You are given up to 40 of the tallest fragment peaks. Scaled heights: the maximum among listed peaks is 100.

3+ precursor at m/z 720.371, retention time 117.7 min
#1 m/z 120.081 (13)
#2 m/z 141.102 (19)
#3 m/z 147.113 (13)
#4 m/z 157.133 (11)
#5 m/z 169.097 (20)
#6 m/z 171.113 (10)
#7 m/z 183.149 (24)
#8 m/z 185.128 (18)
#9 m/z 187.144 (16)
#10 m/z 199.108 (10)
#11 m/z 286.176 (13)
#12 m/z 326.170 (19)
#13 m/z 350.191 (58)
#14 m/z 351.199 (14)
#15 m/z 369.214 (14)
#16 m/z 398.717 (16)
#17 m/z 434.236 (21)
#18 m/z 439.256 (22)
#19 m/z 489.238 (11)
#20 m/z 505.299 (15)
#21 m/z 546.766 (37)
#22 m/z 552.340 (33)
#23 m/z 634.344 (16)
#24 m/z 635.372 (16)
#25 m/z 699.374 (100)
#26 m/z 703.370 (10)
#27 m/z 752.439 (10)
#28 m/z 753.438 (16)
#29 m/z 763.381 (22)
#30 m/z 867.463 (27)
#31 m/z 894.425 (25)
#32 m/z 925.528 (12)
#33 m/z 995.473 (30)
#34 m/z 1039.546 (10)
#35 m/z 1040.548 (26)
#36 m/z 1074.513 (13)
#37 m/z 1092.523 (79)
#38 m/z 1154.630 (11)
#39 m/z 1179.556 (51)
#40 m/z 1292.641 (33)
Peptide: PIDILM(+15.99)PALSPTMEEGTLSK (prob. 99%)
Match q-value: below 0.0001
Precursor neutral mass: 2158.091 Da
Order not shown by the fragments: P1-D3, P7-A8, G16-S19
Ions assigned: int(PA-CO) 141.102; y1 147.113; int(AL-CO) 157.133; int(PA) 169.097; int(PT-CO) 171.113; a2 183.149; int(AL) 185.128; int(PT) 199.108; b3 326.170; int(PALS) 369.214; b4 439.256; y9-H2O^2 489.238; y5 505.299; y10^2 546.766; b5 552.340; y6 634.344; b6 699.374; y7 763.381; b8 867.463; y8 894.425; y9 995.473; y10-H2O 1074.513; y10 1092.523; y11 1179.556; y12 1292.641

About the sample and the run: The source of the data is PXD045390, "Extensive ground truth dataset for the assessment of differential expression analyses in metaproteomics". The digesting enzyme was trypsin. The peptide ions were fragmented by HCD; the mass spectrometer was Orbitrap Exploris 480.